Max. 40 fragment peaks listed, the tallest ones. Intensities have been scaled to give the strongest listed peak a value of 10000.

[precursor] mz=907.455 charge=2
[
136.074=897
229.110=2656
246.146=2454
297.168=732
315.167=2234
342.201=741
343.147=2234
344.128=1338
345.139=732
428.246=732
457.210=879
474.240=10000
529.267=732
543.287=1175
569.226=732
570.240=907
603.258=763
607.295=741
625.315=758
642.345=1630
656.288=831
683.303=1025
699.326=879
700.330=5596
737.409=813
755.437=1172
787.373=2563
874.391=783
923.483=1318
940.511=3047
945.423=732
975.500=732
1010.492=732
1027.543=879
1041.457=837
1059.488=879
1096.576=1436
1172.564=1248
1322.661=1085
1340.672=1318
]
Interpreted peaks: [(246.146, "y2"), (315.167, "b3"), (342.201, "LLD internal"), (343.147, "PMN internal"), (428.246, "b4"), (457.210, "y4-NH3"), (474.240, "y4"), (543.287, "b5"), (625.315, "b6-NH3"), (642.345, "b6"), (683.303, "y6-NH3"), (700.330, "y6"), (737.409, "b7-H2O"), (755.437, "b7"), (787.373, "y7"), (874.391, "y8"), (923.483, "b9-NH3"), (940.511, "b9"), (945.423, "y9"), (1027.543, "b10"), (1041.457, "y10-H2O"), (1059.488, "y10"), (1096.576, "b11-H2O"), (1172.564, "y11"), (1322.661, "b13-H2O"), (1340.672, "b13")]
Top hit: NSLLDVLNASSPEPMNI (99%)
Elemental formula: C77H128N20O28S
Calculated monoisotopic mass: 1812.8928 Da
Cleavages seen: 11 of 16
Observed mass: 1812.895 Da
Residues whose order the peaks leave open: N1-L3, P12-E13, P14-M15, N16-I17

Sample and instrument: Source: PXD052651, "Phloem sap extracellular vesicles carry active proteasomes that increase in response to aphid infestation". The sample was sourced from Cucumis melo var. momordica. Proteins were digested with trypsin. The spectra were recorded on TripleTOF 5600.